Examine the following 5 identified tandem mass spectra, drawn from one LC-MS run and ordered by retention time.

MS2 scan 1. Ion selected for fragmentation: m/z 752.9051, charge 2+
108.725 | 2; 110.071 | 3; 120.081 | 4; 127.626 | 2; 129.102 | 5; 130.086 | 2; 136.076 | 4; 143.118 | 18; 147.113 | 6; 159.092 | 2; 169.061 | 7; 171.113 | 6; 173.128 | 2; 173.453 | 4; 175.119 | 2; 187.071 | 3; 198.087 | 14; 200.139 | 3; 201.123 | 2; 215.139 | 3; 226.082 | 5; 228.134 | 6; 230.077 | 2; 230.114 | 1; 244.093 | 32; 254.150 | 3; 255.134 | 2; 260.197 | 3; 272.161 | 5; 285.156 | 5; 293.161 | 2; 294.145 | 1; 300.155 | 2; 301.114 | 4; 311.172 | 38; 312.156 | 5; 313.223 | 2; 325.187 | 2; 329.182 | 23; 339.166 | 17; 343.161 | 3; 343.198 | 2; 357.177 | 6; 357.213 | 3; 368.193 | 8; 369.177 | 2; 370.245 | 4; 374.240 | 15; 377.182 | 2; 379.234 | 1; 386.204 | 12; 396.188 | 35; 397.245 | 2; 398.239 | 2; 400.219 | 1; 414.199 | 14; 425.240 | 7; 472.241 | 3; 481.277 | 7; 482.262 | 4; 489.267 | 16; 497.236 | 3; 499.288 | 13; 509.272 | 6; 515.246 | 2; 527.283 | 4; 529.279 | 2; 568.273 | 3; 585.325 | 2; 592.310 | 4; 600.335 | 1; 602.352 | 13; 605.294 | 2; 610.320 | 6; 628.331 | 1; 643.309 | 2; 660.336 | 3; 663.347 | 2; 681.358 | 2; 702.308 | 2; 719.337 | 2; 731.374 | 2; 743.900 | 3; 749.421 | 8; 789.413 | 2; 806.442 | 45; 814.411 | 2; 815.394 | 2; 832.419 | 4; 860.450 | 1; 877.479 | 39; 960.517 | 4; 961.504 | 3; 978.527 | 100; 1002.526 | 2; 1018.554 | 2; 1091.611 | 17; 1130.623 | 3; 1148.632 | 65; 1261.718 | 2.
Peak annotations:
147.113 y1
260.197 y2
374.240 y3
489.267 y4
602.352 y5
749.421 y6
806.442 y7
877.479 y8
978.527 y9
1091.611 y10
1148.632 y11
1261.718 y12
187.071 b2
244.093 b3
357.177 b4
414.199 b5
527.283 b6
628.331 b7
129.102 y1-H2O
130.086 y1-NH3
357.213 y3-NH3
472.241 y4-NH3
585.325 y5-NH3
789.413 y7-NH3
860.450 y8-NH3
960.517 y9-H2O
961.504 y9-NH3
1130.623 y11-H2O
169.061 b2-H2O
226.082 b3-H2O
339.166 b4-H2O
396.188 b5-H2O
509.272 b6-H2O
610.320 b7-H2O
681.358 b8-H2O
329.182 a4
386.204 a5
499.288 a6
600.335 a7
743.900 prec-H2O++
143.118 int. GI-CO
171.113 int. GI
200.139 int. NL-CO
215.139 int. IT
228.134 int. NL
230.077 int. DN
230.114 int. TAG
254.150 int. GIT-H2O
272.161 int. GIT
285.156 int. GGIG
343.161 int. LDN
343.198 int. GITA
377.182 int. TAGF
120.081 immonium F
Proposed peptides: {"EGGIGITAGFLDNLK": "99%"}

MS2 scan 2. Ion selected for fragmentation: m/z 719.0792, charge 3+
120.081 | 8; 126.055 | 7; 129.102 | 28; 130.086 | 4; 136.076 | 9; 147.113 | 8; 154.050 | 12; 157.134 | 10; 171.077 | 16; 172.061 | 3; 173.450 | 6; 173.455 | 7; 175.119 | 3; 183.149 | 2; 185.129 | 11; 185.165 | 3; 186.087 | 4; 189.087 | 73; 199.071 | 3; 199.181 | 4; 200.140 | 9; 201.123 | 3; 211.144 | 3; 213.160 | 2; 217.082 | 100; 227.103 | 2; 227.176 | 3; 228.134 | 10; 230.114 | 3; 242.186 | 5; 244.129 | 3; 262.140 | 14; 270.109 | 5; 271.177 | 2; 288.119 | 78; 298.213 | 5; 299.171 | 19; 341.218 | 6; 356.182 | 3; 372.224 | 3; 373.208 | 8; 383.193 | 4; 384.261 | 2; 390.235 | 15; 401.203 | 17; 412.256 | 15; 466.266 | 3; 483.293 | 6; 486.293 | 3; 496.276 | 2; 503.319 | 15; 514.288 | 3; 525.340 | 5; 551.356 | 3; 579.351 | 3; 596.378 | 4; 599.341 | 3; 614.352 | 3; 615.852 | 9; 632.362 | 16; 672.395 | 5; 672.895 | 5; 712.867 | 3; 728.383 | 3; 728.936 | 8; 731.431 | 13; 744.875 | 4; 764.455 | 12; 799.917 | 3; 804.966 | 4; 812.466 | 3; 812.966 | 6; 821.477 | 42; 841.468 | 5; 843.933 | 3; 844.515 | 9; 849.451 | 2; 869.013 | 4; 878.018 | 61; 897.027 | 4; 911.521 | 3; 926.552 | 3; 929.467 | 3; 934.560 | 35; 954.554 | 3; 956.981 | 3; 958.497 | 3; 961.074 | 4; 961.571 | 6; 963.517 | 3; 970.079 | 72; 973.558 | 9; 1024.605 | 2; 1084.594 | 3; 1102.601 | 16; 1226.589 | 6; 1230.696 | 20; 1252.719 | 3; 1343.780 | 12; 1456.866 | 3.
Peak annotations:
147.113 y1
262.140 y2
390.235 y3
503.319 y4
632.362 y5
731.431 y6
844.515 y7
973.558 y8
1102.601 y9
1230.696 y10
615.852 y10++
1343.780 y11
672.395 y11++
1456.866 y12
728.936 y12++
764.455 y13++
821.477 y14++
878.018 y15++
934.560 y16++
970.079 y17++
217.082 b2
288.119 b3
401.203 b4
514.288 b5
129.102 y1-H2O
130.086 y1-NH3
244.129 y2-H2O
372.224 y3-H2O
373.208 y3-NH3
486.293 y4-NH3
614.352 y5-H2O
1084.594 y9-H2O
812.966 y14-NH3++
869.013 y15-H2O++
961.074 y17-H2O++
961.571 y17-NH3++
199.071 b2-H2O
270.109 b3-H2O
383.193 b4-H2O
496.276 b5-H2O
189.087 a2
157.134 int. AL-CO
185.129 int. AL
185.165 int. LV-CO
186.087 int. NA
199.181 int. LL-CO
200.140 int. LN-CO
213.160 int. LV
227.176 int. LL
228.134 int. LN
242.186 int. IK
298.213 int. ALL
299.171 int. LNA
341.218 int. LLN
412.256 int. ALLN
672.895 y11++ isotope
Proposed peptides: {"SEALLNALIKEELVEIKDK": "99%"}

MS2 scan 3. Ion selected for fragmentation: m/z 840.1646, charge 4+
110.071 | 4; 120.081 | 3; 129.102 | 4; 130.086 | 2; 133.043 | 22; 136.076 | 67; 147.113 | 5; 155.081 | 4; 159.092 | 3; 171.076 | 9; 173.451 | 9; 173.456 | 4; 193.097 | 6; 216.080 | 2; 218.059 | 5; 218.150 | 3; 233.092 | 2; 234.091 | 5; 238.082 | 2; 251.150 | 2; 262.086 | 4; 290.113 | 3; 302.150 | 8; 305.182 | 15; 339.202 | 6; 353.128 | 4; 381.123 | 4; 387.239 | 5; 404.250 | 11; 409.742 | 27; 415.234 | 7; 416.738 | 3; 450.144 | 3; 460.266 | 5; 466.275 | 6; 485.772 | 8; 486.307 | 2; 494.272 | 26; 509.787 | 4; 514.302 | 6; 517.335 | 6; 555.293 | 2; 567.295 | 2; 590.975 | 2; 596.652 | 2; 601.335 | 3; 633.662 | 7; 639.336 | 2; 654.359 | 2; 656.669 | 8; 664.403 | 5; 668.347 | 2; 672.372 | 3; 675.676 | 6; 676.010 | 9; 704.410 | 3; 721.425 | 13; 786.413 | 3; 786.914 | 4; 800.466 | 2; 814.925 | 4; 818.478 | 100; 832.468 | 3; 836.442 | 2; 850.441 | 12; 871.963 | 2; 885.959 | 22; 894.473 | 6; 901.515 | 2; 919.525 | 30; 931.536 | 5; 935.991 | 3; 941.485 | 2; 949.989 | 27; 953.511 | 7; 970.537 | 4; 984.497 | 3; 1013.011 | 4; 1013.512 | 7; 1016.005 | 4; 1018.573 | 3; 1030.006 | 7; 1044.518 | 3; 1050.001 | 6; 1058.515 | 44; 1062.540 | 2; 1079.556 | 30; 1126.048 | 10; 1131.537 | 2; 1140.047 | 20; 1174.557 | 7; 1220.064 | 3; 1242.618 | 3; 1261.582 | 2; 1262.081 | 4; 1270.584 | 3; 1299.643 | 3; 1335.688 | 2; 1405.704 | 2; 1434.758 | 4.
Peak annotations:
147.113 y1
218.150 y2
305.182 y3
404.250 y4
517.335 y5
664.403 y6
721.425 y7
818.478 y8
409.742 y8++
919.525 y9
460.266 y9++
1079.556 y10
1242.618 y11
1299.643 y12
494.272 b4
704.410 b6
832.468 b7
416.738 b7++
931.536 b8
466.275 b8++
1018.573 b9
509.787 b9++
1335.688 b11
668.347 b11++
1434.758 b12
786.413 b13++
814.925 b14++
850.441 b15++
567.295 b15+++
885.959 b16++
590.975 b16+++
949.989 b17++
633.662 b17+++
1030.006 b18++
1058.515 b19++
1140.047 b20++
1220.064 b21++
1270.584 b22++
129.102 y1-H2O
130.086 y1-NH3
800.466 y8-H2O
901.515 y9-H2O
339.202 b3-H2O
1050.001 b19-NH3++
1131.537 b20-NH3++
1261.582 b22-H2O++
1262.081 b22-NH3++
155.081 int. PG
218.059 int. C[Carbamidomethyl]G
234.091 int. C[Carbamidomethyl]T-CO
251.150 int. LH
262.086 int. C[Carbamidomethyl]T
302.150 int. PGF
381.123 int. C[Carbamidomethyl]GY
415.234 int. PGFI
514.302 int. PGFIV
601.335 int. PGFIVS
110.071 immonium H
120.081 immonium F
133.043 immonium C(cam)
136.076 immonium Y
159.092 immonium W
786.914 b13++ isotope
Proposed peptides: {"DKLHPLQVSWMVHGAAQC[Carbamidomethyl]GYC[Carbamidomethyl]TPGFIVSAK": "99%"}

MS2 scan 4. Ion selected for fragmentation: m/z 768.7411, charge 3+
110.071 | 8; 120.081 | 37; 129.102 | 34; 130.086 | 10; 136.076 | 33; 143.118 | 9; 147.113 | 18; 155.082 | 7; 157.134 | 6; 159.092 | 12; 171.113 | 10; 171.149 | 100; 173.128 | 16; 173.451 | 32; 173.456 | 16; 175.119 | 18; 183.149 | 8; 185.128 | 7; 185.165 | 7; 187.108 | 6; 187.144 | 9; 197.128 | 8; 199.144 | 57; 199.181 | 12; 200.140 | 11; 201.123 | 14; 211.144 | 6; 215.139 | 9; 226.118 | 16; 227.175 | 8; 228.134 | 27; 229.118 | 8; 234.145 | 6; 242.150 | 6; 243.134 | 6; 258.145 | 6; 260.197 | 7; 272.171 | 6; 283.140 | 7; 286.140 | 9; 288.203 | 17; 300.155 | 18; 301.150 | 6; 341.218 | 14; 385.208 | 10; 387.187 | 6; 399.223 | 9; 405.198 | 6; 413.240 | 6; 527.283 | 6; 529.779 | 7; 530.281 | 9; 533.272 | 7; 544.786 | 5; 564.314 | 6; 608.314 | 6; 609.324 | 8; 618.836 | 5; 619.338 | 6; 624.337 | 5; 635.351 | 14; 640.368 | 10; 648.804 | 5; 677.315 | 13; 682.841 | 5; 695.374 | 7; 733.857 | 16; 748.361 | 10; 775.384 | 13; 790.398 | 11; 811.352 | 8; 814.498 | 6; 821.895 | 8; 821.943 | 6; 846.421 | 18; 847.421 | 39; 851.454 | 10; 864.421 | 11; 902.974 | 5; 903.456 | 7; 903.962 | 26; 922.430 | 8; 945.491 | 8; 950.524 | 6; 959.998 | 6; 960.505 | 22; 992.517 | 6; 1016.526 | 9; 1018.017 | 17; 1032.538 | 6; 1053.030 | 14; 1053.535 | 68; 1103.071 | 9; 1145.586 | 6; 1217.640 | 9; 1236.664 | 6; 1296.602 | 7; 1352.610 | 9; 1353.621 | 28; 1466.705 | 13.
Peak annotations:
175.119 y1
288.203 y2
564.314 y4
635.351 y5
864.421 y7
992.517 y8
1296.602 y11
648.804 y11++
1353.621 y12
677.315 y12++
1466.705 y13
733.857 y13++
790.398 y14++
847.421 y15++
903.962 y16++
960.505 y17++
1018.017 y18++
1053.535 y19++
1103.071 y20++
199.144 b2
385.208 b4
171.149 a2
143.118 int. VA-CO
171.113 int. VA
199.181 int. LL-CO
200.140 int. LN-CO
201.123 int. DL-CO
215.139 int. EL-CO
227.175 int. LL
228.134 int. LN
229.118 int. DL
243.134 int. EL
286.140 int. VAD
300.155 int. ADL
341.218 int. LLN
399.223 int. VADL
413.240 int. ADLL
120.081 immonium F
Proposed peptides: {"VVADLLNLLGGSC[Carbamidomethyl]KNDAFELR": "99%"}

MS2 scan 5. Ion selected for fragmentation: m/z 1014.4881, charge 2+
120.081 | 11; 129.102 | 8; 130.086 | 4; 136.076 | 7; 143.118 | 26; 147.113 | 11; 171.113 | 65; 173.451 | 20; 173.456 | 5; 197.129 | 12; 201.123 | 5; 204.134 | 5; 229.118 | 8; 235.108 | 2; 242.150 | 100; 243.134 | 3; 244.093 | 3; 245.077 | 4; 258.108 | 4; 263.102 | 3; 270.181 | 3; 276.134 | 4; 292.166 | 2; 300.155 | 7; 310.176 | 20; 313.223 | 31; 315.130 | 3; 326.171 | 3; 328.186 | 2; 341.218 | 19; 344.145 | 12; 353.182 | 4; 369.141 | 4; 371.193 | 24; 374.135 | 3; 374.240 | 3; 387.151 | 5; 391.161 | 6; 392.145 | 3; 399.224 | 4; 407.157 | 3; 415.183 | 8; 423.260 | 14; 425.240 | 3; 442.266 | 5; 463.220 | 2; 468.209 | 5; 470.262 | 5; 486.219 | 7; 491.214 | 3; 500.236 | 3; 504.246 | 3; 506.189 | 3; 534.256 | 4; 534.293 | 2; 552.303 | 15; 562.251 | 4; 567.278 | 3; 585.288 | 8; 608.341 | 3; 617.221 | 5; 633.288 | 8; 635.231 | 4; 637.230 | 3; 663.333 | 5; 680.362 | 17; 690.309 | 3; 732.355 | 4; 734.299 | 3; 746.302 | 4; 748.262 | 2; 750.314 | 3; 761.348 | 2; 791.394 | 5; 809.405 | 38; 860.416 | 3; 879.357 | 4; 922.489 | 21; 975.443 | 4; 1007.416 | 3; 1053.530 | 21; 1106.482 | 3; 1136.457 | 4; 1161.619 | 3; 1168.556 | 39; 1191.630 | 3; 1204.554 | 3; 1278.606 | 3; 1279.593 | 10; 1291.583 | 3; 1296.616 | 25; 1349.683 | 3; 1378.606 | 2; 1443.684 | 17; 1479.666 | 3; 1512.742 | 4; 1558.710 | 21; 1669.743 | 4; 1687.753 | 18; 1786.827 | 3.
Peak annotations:
147.113 y1
310.176 y2
423.260 y3
552.303 y4
680.362 y5
809.405 y6
922.489 y7
1053.530 y8
1168.556 y9
1296.616 y10
1443.684 y11
1558.710 y12
1687.753 y13
1786.827 y14
171.113 b2
242.150 b3
341.218 b4
470.262 b5
585.288 b6
732.355 b7
860.416 b8
975.443 b9
1106.482 b10
129.102 y1-H2O
130.086 y1-NH3
292.166 y2-H2O
534.293 y4-H2O
663.333 y5-NH3
791.394 y6-H2O
1278.606 y10-H2O
1279.593 y10-NH3
1669.743 y13-H2O
567.278 b6-H2O
143.118 a2
313.223 a4
442.266 a5
201.123 int. VE-CO
229.118 int. VE
235.108 int. DF-CO
243.134 int. IE
244.093 int. QD
245.077 int. ED
258.108 int. EQ
263.102 int. DF
276.134 int. FQ
300.155 int. AVE
344.145 int. VED
353.182 int. IEQ-H2O
369.141 int. EQE-H2O
371.193 int. IEQ
374.135 int. EDF-H2O
387.151 int. EQE
391.161 int. DFQ
392.145 int. EDF
415.183 int. AVED
491.214 int. VEDF
500.236 int. IEQE
506.189 int. DFQD
534.256 int. QELY
120.081 immonium F
136.076 immonium Y
Proposed peptides: {"VAAVEDFQDMIEQELYK": "99%"}

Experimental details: Species in the dataset: Sulfurospirillum multivorans and Sulfurospirillum cavolei NBRC 109482. Experimental condition: material: cells; extract: crude extract, short SDS gel cleanup. The digestion used trypsin. Instrument and fragmentation method: Orbitrap Fusion, HCD.